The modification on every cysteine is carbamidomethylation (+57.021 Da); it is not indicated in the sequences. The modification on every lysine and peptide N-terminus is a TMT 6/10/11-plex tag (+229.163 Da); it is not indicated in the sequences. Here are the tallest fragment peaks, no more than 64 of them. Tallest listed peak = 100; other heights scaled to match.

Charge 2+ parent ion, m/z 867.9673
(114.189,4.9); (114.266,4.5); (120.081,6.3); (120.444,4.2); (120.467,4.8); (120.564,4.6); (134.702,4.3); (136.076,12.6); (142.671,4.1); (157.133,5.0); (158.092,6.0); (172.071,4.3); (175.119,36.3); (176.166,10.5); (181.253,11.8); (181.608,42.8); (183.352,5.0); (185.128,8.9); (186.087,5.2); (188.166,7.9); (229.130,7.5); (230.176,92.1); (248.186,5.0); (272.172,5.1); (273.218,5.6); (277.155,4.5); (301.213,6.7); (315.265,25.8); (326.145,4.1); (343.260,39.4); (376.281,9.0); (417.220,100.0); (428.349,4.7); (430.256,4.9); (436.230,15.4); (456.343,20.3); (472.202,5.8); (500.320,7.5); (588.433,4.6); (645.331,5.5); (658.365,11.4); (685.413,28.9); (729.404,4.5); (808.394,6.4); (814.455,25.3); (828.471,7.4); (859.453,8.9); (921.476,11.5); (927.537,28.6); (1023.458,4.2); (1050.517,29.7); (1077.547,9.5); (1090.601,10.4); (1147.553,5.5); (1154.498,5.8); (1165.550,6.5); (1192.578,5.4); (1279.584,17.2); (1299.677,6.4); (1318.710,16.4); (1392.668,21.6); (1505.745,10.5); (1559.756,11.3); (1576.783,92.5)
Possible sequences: {"IINDELYLDGNAR": "firm"}
Modified residues: only the fixed ones
Chemical formula: C73[13C]4H124N19[15N]O25
Calculated monoisotopic mass: 1733.9151 Da
Error: +2.8 ppm
Bonds covered: 9 of 12
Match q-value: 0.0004
Neutral mass: 1733.920 Da
Peptide ends: one end was not made by the enzyme
Stretches of unproven order: L8-D9, G10-A12
Explained peaks: 417.220 (y4), 343.260 (b1), 175.119 (y1), 1050.517 (y9), 685.413 (b4), 927.537 (b6), 315.265 (a1), 814.455 (b5), 1392.668 (y12), 456.343 (b2), 1279.584 (y11), 1318.710 (b9), 136.076 (imm. Y), 921.476 (y8), 1090.601 (b7), 859.453 (precursor-NH3++), 229.130 (y2-NH3), 1165.550 (y10), 808.394 (y7), 158.092 (y1-NH3), 472.202 (int INDE), 1147.553 (y10-H2O), 645.331 (y6), 186.087 (int NA), 428.349 (a2), 277.155 (int LY), 172.071 (int GN)

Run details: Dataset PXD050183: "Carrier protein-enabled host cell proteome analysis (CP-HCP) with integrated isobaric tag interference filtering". Biological source: Escherichia coli. Sample details: strain: DH5-alpha; material: cell lysate digest; medium: LB broth. Protease: trypsin. The fragmentation method was HCD, and the measurements were made on Orbitrap Fusion.